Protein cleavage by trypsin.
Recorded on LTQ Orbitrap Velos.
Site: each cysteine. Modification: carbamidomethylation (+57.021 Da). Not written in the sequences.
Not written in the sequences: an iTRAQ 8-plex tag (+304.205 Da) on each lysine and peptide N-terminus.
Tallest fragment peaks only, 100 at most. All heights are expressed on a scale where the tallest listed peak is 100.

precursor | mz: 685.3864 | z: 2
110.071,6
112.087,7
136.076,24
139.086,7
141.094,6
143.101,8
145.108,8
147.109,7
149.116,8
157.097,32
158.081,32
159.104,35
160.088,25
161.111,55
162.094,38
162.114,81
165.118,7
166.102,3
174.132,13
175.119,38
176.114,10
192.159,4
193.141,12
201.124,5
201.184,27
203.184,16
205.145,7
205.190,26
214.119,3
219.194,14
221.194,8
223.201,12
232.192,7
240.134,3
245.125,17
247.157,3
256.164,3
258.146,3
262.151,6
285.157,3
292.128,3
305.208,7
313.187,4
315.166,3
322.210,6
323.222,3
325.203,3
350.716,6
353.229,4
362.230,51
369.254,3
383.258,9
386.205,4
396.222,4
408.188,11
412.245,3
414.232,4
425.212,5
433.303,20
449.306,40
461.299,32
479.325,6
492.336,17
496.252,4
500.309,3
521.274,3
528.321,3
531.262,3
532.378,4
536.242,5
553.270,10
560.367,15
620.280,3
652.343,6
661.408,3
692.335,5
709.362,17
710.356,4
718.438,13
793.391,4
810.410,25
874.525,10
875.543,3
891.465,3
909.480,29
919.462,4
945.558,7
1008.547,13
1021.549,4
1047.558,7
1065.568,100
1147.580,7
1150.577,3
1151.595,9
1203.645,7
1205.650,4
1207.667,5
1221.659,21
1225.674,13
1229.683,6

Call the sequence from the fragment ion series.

Since the precursor at m/z 685.3864 has charge 2+, its neutral mass is 1368.758 Da.

Stepping through the y ions from the C-terminus, beginning from water plus a proton (19.018):
y1 175.119: +156.101 = R
y2 262.151: +87.032 = S
y3 425.212: +163.061 = Y
y4 496.252: +71.040 = A
y5 553.270: +57.018 = G
y6 652.343: +99.073 = V
y7 709.362: +57.019 = G
y8 810.410: +101.048 = T
y9 909.480: +99.070 = V
y10 1008.547: +99.067 = V
What remains between the final y ion and the whole peptide (MH+)? 361.22 = G with the terminal +304.21

b ladder (N-terminus first), start = proton (1.007):
b1 362.230: +361.223 = G with the terminal +304.21
b2 461.299: +99.069 = V
b3 560.367: +99.068 = V
b4 661.408: +101.041 = T
b5 718.438: +57.030 = G
b ion 874.525: +156.087 = a gap that could be R, or G + V
b ion 945.558: +71.033 = A
Taking water and the last b ion from MH+ leaves 406.20 = an unresolved gap

Matched peptide: GVVTGVGAYSR. Calculated mass: 1368.767 Da.

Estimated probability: 99%
Annotated peaks:
mz,ion
175.119,y1+
262.151,y2+
425.212,y3+
496.252,y4+
553.270,y5+
652.343,y6+
709.362,y7+
810.410,y8+
909.480,y9+
1008.547,y10+
362.230,b1+
461.299,b2+
560.367,b3+
661.408,b4+
718.438,b5+
874.525,b7+
945.558,b8+
245.125,y2-NH3+
408.188,y3-NH3+
536.242,y5-NH3+
692.335,y7-NH3+
793.391,y8-NH3+
891.465,y9-H2O+
433.303,a2+
532.378,a3+
214.119,int(GVG)
240.134,int(VTG-H2O)
258.146,int(VTG)
285.157,int(GVGA)
292.128,int(GAY)
315.166,int(TGVG)
112.087,imm R-NH3
136.076,imm Y